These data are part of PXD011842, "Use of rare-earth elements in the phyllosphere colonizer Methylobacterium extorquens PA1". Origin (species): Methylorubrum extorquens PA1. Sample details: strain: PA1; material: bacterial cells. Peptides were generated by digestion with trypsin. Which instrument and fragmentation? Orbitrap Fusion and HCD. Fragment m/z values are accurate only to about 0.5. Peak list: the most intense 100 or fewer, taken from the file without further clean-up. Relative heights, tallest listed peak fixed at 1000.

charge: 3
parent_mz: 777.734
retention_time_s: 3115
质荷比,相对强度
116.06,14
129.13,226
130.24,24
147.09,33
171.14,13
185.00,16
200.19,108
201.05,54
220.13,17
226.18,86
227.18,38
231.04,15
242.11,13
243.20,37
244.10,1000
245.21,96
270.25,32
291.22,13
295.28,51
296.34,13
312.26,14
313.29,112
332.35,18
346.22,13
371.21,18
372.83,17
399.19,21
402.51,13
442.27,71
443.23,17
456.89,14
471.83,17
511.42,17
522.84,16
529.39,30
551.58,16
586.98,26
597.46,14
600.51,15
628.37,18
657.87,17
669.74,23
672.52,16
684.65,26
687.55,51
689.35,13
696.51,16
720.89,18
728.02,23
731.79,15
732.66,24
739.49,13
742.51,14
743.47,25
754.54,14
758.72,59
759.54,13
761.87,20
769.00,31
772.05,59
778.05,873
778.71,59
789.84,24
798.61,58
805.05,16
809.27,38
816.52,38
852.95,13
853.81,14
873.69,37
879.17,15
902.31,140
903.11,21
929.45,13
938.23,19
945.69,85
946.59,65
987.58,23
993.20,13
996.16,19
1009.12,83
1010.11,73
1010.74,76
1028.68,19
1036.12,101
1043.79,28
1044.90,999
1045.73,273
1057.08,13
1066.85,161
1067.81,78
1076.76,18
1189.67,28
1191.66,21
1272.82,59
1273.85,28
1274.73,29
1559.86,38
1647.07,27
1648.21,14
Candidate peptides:
  AKIESGETPFETVAADRGLDPK	very high, 98%
Modified residues: none
Formula: C101H163N27O36
Theoretical neutral mass: 2330.1754 Da
Precursor neutral mass: 2330.180 Da
Residues whose order the peaks leave open: A1-K2, S5-G6, P9-E11, T12-D20
What each peak is: 244.10 y2, 1044.90 b20^2, 129.13 y1-18, 1066.85 y20^2, 902.31 y17^2 or b17^2, 313.29 b3, 200.19 b2, 226.18 y2-18, 945.69 y18^2, 442.27 b4, 758.72 y14^2, 772.05 prec-18^3, 295.28 b3-18, 816.52 b8, 809.27 y15^2, 873.69 y16^2, 147.09 y1, 1189.67 b11, 443.23 b4 M+1